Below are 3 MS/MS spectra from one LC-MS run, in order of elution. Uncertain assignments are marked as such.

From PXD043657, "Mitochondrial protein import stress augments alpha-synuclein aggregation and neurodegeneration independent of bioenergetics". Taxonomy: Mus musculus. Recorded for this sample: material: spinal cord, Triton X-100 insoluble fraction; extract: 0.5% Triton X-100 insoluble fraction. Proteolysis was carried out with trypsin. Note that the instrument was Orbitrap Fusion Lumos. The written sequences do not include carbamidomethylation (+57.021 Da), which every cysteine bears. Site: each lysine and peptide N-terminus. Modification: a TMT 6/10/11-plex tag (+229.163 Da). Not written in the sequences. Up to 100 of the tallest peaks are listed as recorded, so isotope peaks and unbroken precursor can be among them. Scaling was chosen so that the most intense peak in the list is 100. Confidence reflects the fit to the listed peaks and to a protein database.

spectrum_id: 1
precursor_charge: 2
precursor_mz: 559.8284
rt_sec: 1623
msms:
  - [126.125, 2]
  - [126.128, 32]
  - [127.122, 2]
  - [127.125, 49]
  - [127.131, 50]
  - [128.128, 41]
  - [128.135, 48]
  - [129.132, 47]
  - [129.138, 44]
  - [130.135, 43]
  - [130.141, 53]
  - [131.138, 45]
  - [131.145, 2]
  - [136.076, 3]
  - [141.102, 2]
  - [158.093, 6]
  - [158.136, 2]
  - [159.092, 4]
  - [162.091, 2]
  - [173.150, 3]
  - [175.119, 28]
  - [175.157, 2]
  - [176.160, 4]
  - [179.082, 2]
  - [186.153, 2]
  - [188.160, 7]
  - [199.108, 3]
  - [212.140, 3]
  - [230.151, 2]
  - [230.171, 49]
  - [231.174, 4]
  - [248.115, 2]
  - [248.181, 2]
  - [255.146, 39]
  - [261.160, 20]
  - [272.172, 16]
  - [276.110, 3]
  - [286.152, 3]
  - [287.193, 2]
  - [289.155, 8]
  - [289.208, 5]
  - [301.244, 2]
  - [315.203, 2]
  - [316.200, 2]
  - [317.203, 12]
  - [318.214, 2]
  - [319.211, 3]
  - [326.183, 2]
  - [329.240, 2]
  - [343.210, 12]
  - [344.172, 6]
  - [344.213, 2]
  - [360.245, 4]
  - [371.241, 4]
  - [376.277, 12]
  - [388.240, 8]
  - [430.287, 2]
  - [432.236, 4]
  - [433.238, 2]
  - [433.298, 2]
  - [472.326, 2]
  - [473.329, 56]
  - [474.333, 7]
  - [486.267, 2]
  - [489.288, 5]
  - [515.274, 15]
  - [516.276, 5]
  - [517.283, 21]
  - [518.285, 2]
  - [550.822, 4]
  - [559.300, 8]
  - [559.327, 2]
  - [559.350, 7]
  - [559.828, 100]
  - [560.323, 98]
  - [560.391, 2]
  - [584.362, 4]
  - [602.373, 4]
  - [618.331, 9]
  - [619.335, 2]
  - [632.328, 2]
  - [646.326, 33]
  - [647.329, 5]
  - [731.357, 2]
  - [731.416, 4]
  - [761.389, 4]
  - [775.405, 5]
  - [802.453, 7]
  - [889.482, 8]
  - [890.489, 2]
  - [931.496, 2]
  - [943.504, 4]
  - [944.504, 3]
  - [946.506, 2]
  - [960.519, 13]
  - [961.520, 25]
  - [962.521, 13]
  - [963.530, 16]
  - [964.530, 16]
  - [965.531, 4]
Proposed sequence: no peptide assigned

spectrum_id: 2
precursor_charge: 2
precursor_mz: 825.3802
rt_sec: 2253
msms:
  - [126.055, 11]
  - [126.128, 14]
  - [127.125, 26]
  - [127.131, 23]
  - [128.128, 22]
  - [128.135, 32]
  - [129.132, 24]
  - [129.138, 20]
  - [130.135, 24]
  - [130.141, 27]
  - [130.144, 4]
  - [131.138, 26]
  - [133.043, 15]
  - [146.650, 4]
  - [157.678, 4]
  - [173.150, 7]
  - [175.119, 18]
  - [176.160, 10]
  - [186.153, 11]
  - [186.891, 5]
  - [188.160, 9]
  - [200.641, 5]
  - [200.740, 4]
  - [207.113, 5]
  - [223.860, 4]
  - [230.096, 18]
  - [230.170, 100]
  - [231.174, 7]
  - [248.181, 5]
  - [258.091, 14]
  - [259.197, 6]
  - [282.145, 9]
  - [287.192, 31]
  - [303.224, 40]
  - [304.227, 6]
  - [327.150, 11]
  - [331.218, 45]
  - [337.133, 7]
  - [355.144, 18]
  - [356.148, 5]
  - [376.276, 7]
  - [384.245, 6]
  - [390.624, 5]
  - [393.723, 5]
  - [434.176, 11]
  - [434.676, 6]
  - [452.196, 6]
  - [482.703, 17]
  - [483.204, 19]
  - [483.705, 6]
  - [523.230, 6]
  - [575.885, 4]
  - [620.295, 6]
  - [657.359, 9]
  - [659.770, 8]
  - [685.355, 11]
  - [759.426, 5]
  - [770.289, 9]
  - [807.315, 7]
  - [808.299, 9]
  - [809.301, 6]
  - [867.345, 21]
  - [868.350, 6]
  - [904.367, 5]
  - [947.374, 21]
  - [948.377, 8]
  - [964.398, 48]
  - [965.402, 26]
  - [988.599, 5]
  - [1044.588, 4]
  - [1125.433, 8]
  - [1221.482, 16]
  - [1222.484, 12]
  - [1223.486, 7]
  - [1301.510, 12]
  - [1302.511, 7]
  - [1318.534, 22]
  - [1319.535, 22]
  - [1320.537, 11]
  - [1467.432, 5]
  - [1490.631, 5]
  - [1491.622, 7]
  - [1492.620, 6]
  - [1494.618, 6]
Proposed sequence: none found
Some peaks fit a peptide that may have been co-isolated: TPPCPPSCSCTR (2+), giving y1 175.119, y4 523.230, b4 685.355, y6 770.289, y7 867.345, y8 964.398, y10 1221.482, y11 1318.534

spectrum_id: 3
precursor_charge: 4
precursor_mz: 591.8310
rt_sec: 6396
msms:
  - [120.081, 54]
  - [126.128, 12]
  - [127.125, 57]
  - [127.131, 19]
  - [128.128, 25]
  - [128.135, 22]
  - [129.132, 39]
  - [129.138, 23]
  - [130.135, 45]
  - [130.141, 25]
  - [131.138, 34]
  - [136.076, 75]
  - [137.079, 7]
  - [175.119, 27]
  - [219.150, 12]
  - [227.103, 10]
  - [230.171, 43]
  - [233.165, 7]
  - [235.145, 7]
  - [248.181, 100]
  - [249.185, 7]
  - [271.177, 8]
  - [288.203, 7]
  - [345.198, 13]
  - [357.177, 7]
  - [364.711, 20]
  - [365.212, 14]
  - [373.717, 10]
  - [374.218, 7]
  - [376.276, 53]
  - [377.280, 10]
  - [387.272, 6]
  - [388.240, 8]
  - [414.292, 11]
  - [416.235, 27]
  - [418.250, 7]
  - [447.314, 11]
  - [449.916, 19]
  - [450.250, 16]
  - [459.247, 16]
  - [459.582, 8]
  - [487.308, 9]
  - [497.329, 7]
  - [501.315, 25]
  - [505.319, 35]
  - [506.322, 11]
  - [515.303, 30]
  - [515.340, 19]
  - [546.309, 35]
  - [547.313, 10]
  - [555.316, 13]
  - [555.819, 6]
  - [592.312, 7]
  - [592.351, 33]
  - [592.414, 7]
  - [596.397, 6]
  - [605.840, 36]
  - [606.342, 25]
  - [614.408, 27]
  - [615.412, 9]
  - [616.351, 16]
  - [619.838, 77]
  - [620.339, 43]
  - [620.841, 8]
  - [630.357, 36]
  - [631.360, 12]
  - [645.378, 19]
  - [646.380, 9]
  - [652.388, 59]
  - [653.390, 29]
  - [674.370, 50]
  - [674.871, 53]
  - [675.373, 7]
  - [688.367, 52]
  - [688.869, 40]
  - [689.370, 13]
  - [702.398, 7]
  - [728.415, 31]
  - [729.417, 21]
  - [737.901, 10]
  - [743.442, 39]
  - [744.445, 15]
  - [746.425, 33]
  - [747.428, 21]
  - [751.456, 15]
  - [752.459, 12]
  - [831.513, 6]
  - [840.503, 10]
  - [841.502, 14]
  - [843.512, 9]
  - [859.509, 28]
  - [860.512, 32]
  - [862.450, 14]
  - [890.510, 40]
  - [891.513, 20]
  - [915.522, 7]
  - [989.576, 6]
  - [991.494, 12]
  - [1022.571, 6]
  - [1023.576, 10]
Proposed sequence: not identified
Some peaks fit a peptide that may have been co-isolated: TSQVTLYVFEK (3+), giving y1 376.276, b2 418.250, y2 505.319, b3 546.309, b4 645.378, y3 652.388, b5 746.425, y4 751.456, b6 859.509, b7 1022.571